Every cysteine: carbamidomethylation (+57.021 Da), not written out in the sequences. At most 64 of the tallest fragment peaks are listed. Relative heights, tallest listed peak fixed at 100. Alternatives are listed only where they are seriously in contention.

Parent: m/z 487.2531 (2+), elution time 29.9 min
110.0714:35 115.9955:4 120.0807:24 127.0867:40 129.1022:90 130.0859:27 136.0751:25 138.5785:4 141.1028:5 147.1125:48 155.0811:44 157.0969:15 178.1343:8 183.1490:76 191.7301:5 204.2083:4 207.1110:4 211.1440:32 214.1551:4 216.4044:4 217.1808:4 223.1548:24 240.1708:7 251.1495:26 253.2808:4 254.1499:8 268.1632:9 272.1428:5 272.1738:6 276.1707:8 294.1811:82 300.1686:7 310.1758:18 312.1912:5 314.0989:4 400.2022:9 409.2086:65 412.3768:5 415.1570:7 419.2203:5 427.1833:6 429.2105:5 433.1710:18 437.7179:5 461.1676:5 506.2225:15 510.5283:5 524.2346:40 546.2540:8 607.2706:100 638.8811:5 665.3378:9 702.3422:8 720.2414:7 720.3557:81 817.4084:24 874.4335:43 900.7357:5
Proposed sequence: VGPLTN(-nh3)DFK
Estimated probability: 65%
Measured neutral mass: 972.492 Da
Peak identities: 607.2706 = y(5); 129.1022 = a(2); 294.1811 = y(2); 720.3557 = y(6); 183.1490 = internal PL-CO; 409.2086 = y(3); 147.1125 = y(1); 155.0811 = internal GP; 874.4335 = y(8); 127.0867 = internal GP-CO; 524.2346 = internal PLTN(-nh3)D; 211.1440 = internal PL; 130.0859 = y(1)-NH3; 817.4084 = y(7); 120.0807 = imm(F); 157.0969 = b(2); 506.2225 = y(4); 400.2022 = y(7)-H2O 2+; 268.1632 = internal GPL; 254.1499 = b(3); 702.3422 = y(6)-H2O; 276.1707 = y(2)-H2O; 427.1833 = internal LTN(-nh3)D; 461.1676 = internal TN(-nh3)DF; 437.7179 = y(8) 2+; 312.1912 = internal PLT; 314.0989 = internal TN(-nh3)D

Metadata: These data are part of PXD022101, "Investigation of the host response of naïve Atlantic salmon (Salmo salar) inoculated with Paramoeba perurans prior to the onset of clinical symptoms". The sample material stems from Salmo salar. Proteolytic enzyme: trypsin. The instrument in this experiment was Q Exactive; ions were fragmented by HCD.